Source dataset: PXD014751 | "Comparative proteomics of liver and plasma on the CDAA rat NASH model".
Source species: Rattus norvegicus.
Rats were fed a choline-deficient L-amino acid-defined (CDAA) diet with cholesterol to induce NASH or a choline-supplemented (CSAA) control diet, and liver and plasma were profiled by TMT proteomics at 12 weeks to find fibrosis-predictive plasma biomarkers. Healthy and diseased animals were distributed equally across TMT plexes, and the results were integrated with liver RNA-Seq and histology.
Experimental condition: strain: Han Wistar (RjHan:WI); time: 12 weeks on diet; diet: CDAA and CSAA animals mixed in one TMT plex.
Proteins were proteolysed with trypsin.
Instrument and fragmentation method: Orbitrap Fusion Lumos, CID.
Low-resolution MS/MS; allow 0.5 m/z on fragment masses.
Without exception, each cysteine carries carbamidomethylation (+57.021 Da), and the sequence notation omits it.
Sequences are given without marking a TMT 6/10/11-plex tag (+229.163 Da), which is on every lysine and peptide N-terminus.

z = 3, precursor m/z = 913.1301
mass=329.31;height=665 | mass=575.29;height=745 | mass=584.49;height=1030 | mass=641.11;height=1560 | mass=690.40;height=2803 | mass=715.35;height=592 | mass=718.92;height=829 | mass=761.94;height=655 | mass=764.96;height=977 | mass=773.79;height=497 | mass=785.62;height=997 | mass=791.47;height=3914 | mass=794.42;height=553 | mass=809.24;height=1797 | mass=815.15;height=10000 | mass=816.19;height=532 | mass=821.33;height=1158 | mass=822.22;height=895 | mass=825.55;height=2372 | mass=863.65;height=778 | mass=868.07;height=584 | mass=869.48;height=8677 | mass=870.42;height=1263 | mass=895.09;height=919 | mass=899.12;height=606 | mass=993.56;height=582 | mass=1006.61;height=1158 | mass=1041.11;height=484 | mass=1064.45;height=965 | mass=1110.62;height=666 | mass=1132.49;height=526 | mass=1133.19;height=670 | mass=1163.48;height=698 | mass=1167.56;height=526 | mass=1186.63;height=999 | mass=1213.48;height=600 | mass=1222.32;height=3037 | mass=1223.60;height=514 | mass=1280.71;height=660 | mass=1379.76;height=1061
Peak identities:
* 329.31 = b1
* 1167.56 = b9
* 584.49 = b9++
* 1280.71 = b10
* 641.11 = b10++
* 1379.76 = b11
* 690.40 = b11++
* 718.92 = b12++
* 825.55 = b14++
* 899.12 = b15++
* 1006.61 = b17++
* 1186.63 = b21++
* 1222.32 = b22++
* 1041.11 = b18-H2O++
Proposed sequence: VPPETIDSVIVGNVM(ox)QSSSDAAYL (prob. 60%); else other (prob. 40%)
Measured neutral mass: 2736.368 Da